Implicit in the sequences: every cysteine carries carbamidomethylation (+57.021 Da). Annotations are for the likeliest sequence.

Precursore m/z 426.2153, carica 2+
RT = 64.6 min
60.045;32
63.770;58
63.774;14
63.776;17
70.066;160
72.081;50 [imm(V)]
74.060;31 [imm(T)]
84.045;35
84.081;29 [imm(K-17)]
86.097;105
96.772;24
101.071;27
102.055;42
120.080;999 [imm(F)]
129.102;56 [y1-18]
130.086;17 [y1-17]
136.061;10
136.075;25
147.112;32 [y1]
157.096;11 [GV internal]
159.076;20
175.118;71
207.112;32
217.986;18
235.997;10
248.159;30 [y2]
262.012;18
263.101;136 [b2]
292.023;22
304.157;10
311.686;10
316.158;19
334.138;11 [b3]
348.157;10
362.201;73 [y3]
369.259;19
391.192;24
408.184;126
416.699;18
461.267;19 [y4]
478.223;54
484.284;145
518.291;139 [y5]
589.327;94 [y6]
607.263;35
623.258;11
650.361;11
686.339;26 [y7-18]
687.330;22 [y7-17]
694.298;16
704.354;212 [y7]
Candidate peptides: {"FN(+0.98)AGVNTK": "99%"}
Mods: deamidation on N2
Calculated monoisotopic mass: 850.4185 Da
Matched intensity: 61%
Bond coverage: 7 of 7
Measured neutral mass: 850.416 Da

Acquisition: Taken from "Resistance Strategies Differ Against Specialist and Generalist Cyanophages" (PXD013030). The sample: organism: Synechococcus; treatment: cyanophage infection. The sample was digested using trypsin. Instrument: Q Exactive (fragmentation by HCD).